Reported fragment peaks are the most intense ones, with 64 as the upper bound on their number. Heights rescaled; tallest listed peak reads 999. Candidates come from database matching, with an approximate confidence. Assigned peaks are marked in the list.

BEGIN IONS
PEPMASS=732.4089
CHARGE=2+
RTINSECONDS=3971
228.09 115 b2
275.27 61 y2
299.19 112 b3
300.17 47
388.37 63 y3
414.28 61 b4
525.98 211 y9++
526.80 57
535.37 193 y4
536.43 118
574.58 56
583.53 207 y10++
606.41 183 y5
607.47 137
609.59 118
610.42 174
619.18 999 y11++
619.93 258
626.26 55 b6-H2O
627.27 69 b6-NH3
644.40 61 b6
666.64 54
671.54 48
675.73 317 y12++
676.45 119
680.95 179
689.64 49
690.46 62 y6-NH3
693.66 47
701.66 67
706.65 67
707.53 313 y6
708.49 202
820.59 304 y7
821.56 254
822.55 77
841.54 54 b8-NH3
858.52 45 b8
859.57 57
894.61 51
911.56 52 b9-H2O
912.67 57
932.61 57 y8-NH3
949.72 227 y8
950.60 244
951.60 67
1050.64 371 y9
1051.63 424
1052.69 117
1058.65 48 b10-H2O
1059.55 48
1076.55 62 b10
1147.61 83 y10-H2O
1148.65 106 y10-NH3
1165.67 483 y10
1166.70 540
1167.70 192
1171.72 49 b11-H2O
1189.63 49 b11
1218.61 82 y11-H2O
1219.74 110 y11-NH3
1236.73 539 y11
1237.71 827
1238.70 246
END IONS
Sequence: NLADTELTAFLKK (99%)
Molecular formula: C66H110N16O21; Calculated monoisotopic mass: 1462.8031 Da; Cleavages seen: 11 of 12; Observed mass: 1462.803 Da; Order not fixed by the main ion series: none

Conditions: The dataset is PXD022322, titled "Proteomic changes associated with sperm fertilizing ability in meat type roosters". Species of origin: Gallus gallus. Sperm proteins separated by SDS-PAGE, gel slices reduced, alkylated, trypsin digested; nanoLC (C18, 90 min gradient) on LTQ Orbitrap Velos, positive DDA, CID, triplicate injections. Sample conditions: material: spermatozoa. The digesting enzyme was trypsin. Instrument of acquisition: LTQ Orbitrap Velos. Fragment masses are of low resolution, good to about 0.5 m/z.